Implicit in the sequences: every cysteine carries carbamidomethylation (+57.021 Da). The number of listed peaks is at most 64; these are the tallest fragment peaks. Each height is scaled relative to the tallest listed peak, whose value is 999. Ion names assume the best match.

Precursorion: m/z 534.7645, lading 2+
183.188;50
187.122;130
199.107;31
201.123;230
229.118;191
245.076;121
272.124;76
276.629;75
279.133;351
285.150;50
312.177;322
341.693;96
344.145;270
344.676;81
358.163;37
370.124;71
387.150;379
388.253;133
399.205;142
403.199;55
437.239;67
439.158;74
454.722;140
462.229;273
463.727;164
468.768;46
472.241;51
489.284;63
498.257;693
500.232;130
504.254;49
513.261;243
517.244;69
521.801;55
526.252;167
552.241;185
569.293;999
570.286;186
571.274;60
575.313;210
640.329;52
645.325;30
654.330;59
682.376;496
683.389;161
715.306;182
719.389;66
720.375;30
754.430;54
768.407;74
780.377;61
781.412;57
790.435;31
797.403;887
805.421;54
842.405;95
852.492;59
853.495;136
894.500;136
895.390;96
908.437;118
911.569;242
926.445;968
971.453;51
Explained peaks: {"312.177": "y2", "498.257": "y3", "569.293": "y4", "285.150": "y4²⁺", "682.376": "y5", "341.693": "y5²⁺", "797.403": "y6", "399.205": "y6²⁺", "926.445": "y7", "463.727": "y7²⁺", "272.124": "b2", "387.150": "b3", "500.232": "b4", "571.274": "b5", "780.377": "y6-NH3", "908.437": "y7-H2O", "454.722": "y7-H2O²⁺", "472.241": "a4", "526.252": "precursor-NH3²⁺", "201.123": "int. DL-CO", "229.118": "int. DL", "245.076": "int. ED", "358.163": "int. EDL"}
Proposed peptide: (carb)-VEDLAWHR
Confidence: 0.99
Modified residues: carbamylation on the N-terminus; Precursor error: -0.4 ppm; Intensity explained: 60%; Cleavages seen: 6 of 7; From protein: LIM and cysteine-rich domains protein 1 (LMCD1, Q9NZU5); Measured neutral mass: 1067.514 Da; Order not shown by the fragments: H7-R8

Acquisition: Sampled organism(s): Homo sapiens. Recorded for this sample: strain: BT-474; material: cultured breast cancer cells; extract: full proteome, hydrophilic strong anion exchange fractionation; fraction: 17. Proteolytic enzyme: trypsin. Which fragmentation method? HCD.